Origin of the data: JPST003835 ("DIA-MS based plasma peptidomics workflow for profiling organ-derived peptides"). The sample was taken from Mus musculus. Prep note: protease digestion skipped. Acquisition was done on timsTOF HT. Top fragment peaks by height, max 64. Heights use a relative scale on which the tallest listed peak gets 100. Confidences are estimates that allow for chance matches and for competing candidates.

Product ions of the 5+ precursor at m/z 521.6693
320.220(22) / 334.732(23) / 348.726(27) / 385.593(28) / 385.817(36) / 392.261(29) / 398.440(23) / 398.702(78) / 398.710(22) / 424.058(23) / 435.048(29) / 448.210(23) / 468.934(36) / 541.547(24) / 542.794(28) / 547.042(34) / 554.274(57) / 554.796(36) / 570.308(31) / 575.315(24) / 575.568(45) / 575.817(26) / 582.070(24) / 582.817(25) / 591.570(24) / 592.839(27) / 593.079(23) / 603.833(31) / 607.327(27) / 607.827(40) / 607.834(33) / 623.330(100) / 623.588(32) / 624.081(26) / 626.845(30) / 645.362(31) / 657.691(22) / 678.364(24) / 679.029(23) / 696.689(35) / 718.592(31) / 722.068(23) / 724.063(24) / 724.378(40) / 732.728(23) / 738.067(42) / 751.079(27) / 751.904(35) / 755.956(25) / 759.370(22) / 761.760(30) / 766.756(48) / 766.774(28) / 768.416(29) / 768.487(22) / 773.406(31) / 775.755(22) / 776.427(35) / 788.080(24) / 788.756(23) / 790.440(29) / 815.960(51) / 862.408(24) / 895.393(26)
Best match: LHGFISDQKIISYAGCFTQCLLF
Conf.: 0.90
Modified residues: none; Calculated mass: 2603.2916 Da; Precursor mass error: +7.1 ppm; Explained intensity: 13%; Bonds covered: 6 of 22; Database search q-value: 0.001; Neutral mass: 2603.310 Da
Assigned peaks:
y3 392.261
y5 623.330
y6 724.378
b10++ 570.308
b11++ 626.845
b13++ 751.904